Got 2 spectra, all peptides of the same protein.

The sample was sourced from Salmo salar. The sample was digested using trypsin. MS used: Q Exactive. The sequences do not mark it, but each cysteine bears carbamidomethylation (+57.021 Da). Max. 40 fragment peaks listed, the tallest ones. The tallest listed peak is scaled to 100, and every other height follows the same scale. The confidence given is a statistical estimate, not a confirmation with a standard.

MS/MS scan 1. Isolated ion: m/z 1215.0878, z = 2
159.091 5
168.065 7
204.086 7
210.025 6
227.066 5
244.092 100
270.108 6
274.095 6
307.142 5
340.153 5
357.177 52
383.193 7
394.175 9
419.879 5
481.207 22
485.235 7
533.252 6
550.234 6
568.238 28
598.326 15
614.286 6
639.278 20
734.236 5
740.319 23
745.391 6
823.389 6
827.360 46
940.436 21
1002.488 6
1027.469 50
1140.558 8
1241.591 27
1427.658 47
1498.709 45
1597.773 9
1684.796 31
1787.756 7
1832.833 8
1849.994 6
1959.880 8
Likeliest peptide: DQILGAFWAGETLSLSTASSSCK
Certainty: very strong, 99%
Fragment ions: 307.142 y2, 394.175 y3, 481.207 y4, 568.238 y5, 639.278 y6, 740.319 y7, 827.360 y8, 940.436 y9, 1027.469 y10, 1140.558 y11, 1241.591 y12, 1427.658 y14, 1498.709 y15, 1684.796 y16, 1959.880 y19, 244.092 b2, 357.177 b3, 598.326 b6, 745.391 b7, 1002.488 b9, 550.234 y5-H2O, 227.066 b2-NH3, 340.153 b3-NH3, 159.091 imm(W)

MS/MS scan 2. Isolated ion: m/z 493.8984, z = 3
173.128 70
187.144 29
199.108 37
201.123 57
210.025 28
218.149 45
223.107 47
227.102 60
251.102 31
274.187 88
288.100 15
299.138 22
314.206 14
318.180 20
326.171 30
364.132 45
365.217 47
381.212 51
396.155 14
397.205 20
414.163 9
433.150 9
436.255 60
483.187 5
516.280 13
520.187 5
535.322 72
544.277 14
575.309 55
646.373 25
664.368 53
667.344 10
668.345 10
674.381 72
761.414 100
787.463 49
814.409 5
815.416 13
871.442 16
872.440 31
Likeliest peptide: MSYYSSPEVAFAK
Certainty: very strong, 99%
Fragment ions: 218.149 y2, 365.217 y3, 436.255 y4, 535.322 y5, 664.368 y6, 761.414 y7, 381.212 y7²⁺, 201.123 y2-NH3, 364.132 b3-H2O, 318.180 VAF internal, 326.171 PEV internal, 396.155 SYY-H2O internal, 397.205 PEVA internal, 414.163 SYY internal, 544.277 PEVAF internal

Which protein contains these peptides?
Protein LEG1 homolog (LOC106607754, A0A1S3S853).

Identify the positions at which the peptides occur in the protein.
DQILGAFWAGETLSLSTASSSCK (205-227), MSYYSSPEVAFAK (230-242).

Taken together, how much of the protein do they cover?
The sequence coverage is 36 of 363 residues, equal to 10%.